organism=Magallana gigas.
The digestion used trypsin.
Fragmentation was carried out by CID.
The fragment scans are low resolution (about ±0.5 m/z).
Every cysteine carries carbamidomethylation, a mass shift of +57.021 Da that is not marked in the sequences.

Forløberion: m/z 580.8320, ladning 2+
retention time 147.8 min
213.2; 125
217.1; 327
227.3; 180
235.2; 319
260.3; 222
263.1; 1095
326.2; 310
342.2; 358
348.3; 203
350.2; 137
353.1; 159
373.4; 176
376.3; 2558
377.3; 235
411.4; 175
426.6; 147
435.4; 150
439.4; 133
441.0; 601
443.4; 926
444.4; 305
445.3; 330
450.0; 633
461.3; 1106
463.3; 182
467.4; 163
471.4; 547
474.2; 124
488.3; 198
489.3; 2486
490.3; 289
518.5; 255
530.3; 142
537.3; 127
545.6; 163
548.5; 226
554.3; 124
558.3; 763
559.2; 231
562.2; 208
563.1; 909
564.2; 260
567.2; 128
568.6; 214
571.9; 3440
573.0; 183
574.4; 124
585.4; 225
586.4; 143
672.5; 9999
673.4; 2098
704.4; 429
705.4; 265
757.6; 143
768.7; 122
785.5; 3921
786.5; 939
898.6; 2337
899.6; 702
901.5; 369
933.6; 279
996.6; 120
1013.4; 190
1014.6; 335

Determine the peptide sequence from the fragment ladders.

The precursor ion at m/z 580.8320 carries charge 2+, so its neutral mass is 1159.649 Da.

y ions, from the C-terminus, starting at water plus a proton (19.018):
y2 260.3: +241.3 = possibly K/Q + L/I (order not shown)
y? 585.4: +325.1 = an unread stretch
y? 672.5: +87.1 = S
y? 785.5: +113.0 = L/I
y? 898.6: +113.1 = L/I
From the last y ion to the whole peptide (MH+): 262.1 = possibly D + F, or D + M(+15.99), or M + M, or V + Y (order not shown)

Series: b; read from: N-terminus; start: a proton (1.007):
b2 263.1: +262.1 = possibly D + F, or D + M(+15.99), or M + M, or V + Y (order not shown)
b3 376.3: +113.2 = L/I
b4 489.3: +113.0 = L/I
b6 673.4: +184.1 = possibly A + L/I, or P + S (order not shown)
b8 901.5: +228.1 = possibly D + L/I, or E + V, or M + P, or N + N (order not shown)
b9 1014.6: +113.1 = L/I
MH+ less water exceeds the last b ion by 128.0, corresponding to K/Q

b 673.4 plus y 585.4 differs from the neutral mass plus two protons by 97.1 = P

These singly charged ions give only part of the sequence: (262.1 Da)LLSP(228.1 Da)L(K/Q). L = Leu or Ile.

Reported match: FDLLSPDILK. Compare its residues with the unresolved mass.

262.1: FD, 262.095 by calculation
228.1: DI, 228.111 by calculation
Its calculated mass is 1159.649 Da, and the precursor gives 1159.649.

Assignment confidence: secure, 99%
Fragment assignments:
ion	m/z
a2	235.2
y2	260.3
b2	263.1
a3	348.3
b3	376.3
b3 M+1	377.3
y8^2+	450.0
a4	461.3
b4	489.3
b4 M+1	490.3
b5-18	558.3
b5-18 M+1	559.2
parent-18^2+	571.9
y5	585.4
y6	672.5
b6	673.4
y7	785.5
y7 M+1	786.5
y8	898.6
y8 M+1	899.6
b8	901.5
b9	1014.6